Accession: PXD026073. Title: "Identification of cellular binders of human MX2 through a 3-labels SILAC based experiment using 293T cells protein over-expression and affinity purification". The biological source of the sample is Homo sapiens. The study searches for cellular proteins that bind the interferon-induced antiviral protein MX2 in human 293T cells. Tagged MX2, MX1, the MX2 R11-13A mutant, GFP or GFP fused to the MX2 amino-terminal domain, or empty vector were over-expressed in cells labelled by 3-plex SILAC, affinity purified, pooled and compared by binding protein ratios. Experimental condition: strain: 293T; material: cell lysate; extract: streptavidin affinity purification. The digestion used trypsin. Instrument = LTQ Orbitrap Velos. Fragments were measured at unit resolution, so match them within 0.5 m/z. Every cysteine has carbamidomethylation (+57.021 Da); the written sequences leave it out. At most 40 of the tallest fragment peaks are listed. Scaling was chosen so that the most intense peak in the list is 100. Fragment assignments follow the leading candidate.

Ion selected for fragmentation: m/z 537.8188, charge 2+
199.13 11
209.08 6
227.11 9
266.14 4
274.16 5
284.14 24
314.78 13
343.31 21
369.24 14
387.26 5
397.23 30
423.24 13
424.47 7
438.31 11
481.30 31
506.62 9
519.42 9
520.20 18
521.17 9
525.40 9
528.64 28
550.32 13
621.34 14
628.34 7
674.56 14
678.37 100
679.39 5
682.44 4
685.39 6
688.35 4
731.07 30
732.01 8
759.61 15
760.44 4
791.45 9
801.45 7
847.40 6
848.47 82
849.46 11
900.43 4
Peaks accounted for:
* 274.16 = y2
* 387.26 = y3
* 550.32 = y4
* 621.34 = y5
* 678.37 = y6
* 791.45 = y7
* 848.47 = y8
* 481.30 = y9²⁺
* 227.11 = b2
* 284.14 = b3
* 397.23 = b4
* 525.40 = b6
* 688.35 = b7
* 801.45 = b8
* 900.43 = b9
* 209.08 = b2-H2O
* 266.14 = b3-H2O
* 199.13 = a2
* 369.24 = a4 or y3-H2O
* 528.64 = precursor-H2O²⁺
* 679.39 = y6 M+1
* 849.46 = y8 M+1
Best candidate: [+42.0106]-AIGIGAYLVR
Conf.: strong
Modified residues: acetylation on the N-terminus
Formula: C50H83N13O13
Calculated mass: 1073.6233 Da
Precursor error: -0.3 ppm
Intensity explained: 68%
Backbone bonds with an ion: 9 of 9
Measured neutral mass: 1073.623 Da
Residues whose order the peaks leave open: none